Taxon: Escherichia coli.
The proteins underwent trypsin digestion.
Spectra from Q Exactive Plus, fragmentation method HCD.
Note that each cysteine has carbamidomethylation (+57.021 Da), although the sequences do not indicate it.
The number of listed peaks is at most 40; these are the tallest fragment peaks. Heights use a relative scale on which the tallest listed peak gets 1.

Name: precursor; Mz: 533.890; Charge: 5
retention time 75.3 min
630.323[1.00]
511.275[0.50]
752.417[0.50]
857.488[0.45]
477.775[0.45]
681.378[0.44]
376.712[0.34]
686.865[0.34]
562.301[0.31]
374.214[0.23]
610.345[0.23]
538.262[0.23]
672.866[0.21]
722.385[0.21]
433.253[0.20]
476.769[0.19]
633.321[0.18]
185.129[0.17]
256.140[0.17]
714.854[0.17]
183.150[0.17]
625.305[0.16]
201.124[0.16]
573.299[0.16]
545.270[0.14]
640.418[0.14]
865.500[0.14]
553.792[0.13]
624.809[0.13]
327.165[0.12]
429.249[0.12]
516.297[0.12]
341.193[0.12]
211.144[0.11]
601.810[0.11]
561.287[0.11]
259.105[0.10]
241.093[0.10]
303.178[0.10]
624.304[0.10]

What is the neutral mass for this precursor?
Computed: 2664.414 Da. Method: (m/z − 1.00728) × 5.

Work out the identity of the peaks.
b2 = 185.129 | int IS = 201.124 | int GNS-18 = 241.093 | y5^2 = 256.140 | int GNS = 259.105 | y3 = 303.178 | y7^2 = 341.193 | y4 = 374.214 | y8^2 = 376.712 | y9^2 = 433.253 | y10^2 = 476.769 | y5 = 511.275 | b10^2 = 545.270 | y12-17^2 = 553.792 | y12^2 = 562.301 | b11^2 = 601.810 | y6 = 610.345 | b12^2 = 630.323 | y7 = 681.378 | b13^2 = 686.865 | b14^2 = 722.385 | y8 = 752.417 | y9 = 865.500

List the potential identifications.
1) AIISVHTHDDLGLAVGNSLAAVHAGAR (prob. 0.99)

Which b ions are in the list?
b2, b10, b11, b12, b13 and b14.